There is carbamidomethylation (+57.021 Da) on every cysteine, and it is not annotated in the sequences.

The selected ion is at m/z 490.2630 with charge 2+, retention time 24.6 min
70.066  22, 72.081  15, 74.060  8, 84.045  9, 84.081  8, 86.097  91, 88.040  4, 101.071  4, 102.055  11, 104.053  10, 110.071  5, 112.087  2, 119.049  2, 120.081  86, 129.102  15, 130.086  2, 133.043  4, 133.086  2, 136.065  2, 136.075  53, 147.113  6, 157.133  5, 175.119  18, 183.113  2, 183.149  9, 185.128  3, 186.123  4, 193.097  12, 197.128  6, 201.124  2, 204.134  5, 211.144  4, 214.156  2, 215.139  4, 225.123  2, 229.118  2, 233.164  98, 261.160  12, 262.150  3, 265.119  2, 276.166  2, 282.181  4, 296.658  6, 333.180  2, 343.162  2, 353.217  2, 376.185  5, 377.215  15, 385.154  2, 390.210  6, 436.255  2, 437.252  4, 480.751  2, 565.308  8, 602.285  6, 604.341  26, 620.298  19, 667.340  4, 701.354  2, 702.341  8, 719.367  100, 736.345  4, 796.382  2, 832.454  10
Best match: FIDNLTTR
Est. probability: 99%
Other possibilities: none close
Modifications: none
Mass error: -2.0 ppm
Bonds covered: 6 of 7
Species: Nezara viridula
Ion assignments: 74.060 is imm. T, 86.097 is imm. L/I, 88.040 is imm. D, 112.087 is imm. R-NH3, 120.081 is imm. F, 175.119 is y1, 197.128 is internal-LT-H2O, 201.124 is internal-ID-CO, 215.139 is internal-LT, 229.118 is internal-ID, 233.164 is a2, 261.160 is b2, 276.166 is y2, 343.162 is internal-IDN, 376.185 is b3, 377.215 is y3, 604.341 is y5, 701.354 is y6-H2O, 702.341 is y6-NH3, 719.367 is y6, 832.454 is y7

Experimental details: Source species: Nezara viridula. The sample: material: salivary glands; sex and stage: mature female; extract: soluble protein extract, trypsin digest. Protein cleavage by trypsin. Spectra were acquired on Q Exactive Plus.